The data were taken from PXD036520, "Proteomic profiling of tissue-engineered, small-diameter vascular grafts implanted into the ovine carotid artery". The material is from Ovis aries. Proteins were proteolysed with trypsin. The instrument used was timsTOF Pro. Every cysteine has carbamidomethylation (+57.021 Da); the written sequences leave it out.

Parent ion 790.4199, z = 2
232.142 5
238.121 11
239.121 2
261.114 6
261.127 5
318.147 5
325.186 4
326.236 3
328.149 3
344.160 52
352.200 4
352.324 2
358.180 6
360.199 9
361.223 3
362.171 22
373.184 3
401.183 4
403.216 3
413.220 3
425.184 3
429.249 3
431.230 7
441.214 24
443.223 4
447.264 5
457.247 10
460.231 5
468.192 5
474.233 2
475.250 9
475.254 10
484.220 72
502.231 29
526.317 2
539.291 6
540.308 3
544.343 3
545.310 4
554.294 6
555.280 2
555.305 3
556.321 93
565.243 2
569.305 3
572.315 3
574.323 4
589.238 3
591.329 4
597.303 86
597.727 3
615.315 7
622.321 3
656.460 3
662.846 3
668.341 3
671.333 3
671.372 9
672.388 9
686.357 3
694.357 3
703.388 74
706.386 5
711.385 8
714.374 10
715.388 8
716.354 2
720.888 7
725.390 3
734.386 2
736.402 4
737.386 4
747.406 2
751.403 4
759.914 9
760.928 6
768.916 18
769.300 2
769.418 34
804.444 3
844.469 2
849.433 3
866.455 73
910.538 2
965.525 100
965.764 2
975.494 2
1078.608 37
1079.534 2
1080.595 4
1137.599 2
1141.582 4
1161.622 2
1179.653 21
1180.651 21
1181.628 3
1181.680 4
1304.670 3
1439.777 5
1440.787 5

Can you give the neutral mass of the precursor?
(m/z − 1.00728) × 2 = 1578.825 Da.

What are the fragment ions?
232.142 → y2
238.121 → b2
325.186 → internal PVQ
344.160 → internal PYT-H2O
352.200 → y6(2+)
360.199 → y3
362.171 → internal PYT
373.184 → a3
401.183 → b3
474.233 → a4
475.254 → internal PYTI
484.220 → b4-H2O
502.231 → b4
539.291 → y5-NH3
556.321 → y5
574.323 → internal PYTIV
597.303 → b5-H2O
615.315 → b5
686.357 → y6-NH3
703.388 → y6
711.385 → y12-H2O(2+)
737.386 → internal PYTIVY
849.433 → y7-NH3
866.455 → y7
965.525 → y8
1078.608 → y9
1179.653 → y10
1180.651 → y10 M+1
1439.777 → y12
1440.787 → y12 M+1

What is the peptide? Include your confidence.
[Carbamyl]-PPYTIVYFPVQGR
Confidence in the match: 90%
Lower-ranked matches: none

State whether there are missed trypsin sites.
There are none.